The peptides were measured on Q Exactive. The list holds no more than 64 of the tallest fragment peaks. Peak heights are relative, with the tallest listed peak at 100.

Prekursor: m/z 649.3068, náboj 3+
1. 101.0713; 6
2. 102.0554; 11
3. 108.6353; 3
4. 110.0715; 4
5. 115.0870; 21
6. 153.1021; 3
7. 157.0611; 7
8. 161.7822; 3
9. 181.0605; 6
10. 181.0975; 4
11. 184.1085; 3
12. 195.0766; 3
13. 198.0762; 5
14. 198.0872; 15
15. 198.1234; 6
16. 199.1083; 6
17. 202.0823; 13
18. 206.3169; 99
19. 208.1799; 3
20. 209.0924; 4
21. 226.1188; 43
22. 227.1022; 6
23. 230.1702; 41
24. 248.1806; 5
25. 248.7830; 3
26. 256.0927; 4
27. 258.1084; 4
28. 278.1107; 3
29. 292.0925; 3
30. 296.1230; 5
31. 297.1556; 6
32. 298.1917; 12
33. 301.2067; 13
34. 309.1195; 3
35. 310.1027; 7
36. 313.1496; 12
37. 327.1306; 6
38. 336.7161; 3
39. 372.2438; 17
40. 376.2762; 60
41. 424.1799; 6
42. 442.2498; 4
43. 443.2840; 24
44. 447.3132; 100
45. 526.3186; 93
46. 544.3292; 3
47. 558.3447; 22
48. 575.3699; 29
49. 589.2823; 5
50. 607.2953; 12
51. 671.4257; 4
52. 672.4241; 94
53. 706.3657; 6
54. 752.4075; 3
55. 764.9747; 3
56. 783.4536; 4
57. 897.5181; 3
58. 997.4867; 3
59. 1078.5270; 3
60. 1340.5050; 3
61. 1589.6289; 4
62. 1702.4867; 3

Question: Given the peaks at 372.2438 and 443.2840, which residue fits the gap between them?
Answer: The spacing of 71.0402 matches alanine (A), whose residue mass is 71.0371.

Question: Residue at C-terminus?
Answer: Lysine, i.e. K.

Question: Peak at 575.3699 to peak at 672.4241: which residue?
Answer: The gap comes to 97.0542. The residue that fits is proline (P), residue mass 97.0528.

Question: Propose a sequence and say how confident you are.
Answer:
#1 (tmt)-AAAT(ph)PES(ph)QEPQAK(tmt) (confidence 99%)

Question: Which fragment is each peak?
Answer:
- imm(Q), 101.0713
- imm(E), 102.0554
- PQ-CO internal, 198.1234
- PE-CO internal, 199.1083
- PE-H2O internal, 209.0924
- PQ internal, 226.1188
- PE internal, 227.1022
- intact tag, 230.1702
- QE internal, 258.1084
- PQA internal, 297.1556
- b1, 301.2067
- y4++, 336.7161
- b2, 372.2438
- y1, 376.2762
- b3, 443.2840
- y2, 447.3132
- b4-H3PO4, 526.3186
- y3-NH3, 558.3447
- y3, 575.3699
- y4, 672.4241
- b6-H3PO4, 752.4075
- y5-H2O, 783.4536

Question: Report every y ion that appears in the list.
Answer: y1, y2, y3 and y4.

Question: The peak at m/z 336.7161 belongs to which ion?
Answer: The peak at m/z 336.7161 is y4++: the last 4 residues (PQAK), charge 2+.

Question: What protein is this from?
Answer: MARCKS-related protein (MARCKSL1, P49006), residues 145 to 157.

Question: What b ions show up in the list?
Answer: b1, b2 and b3.